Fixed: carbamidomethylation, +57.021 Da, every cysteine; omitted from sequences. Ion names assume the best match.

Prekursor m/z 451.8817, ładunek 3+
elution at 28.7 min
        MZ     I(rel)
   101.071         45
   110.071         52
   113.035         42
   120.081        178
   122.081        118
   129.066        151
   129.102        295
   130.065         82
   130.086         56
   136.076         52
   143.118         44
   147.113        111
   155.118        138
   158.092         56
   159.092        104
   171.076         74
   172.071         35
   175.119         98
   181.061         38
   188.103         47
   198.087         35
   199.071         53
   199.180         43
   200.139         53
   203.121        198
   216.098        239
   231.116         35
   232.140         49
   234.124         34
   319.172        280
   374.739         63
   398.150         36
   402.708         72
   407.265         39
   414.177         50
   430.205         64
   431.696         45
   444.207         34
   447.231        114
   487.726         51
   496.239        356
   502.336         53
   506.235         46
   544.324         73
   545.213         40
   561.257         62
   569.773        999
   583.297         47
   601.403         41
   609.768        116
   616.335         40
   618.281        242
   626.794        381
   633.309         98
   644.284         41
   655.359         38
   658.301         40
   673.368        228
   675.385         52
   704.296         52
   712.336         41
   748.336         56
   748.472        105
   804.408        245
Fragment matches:
175.119 y1
232.140 y2
319.172 y3
447.231 y4
633.309 y5
748.336 y6
496.239 y8²⁺
569.773 y9²⁺
626.794 y10²⁺
216.098 b2
158.092 y1-NH3
430.205 y4-NH3
444.207 y7-NH3²⁺
487.726 y8-NH3²⁺
561.257 y9-NH3²⁺
618.281 y10-NH3²⁺
198.087 b2-H2O
199.071 b2-NH3
704.296 b6-NH3
188.103 a2
506.235 internal-FSRD
101.071 Imm-Q
120.081 Imm-F
159.092 Imm-W
Assignment: TNFSRDWQSGR, probability 99%
PTMs: none
Calculated monoisotopic mass: 1352.6222 Da
Error: +0.8 ppm
From protein: Filamin-A (FLNA, P21333)
Organism: Homo sapiens

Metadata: The sample comes from Homo sapiens. Recorded for this sample: run type: fraction series; material: ureter tissue; clinical group: healthy; extract: whole tissue protein extract, OFFGel isoelectric focusing prefractionation, tryptic digest; method: Q Exactive, 120 min reversed-phase gradient, DDA; fraction: OFFGel fraction 6. Spectra were acquired by HCD fragmentation.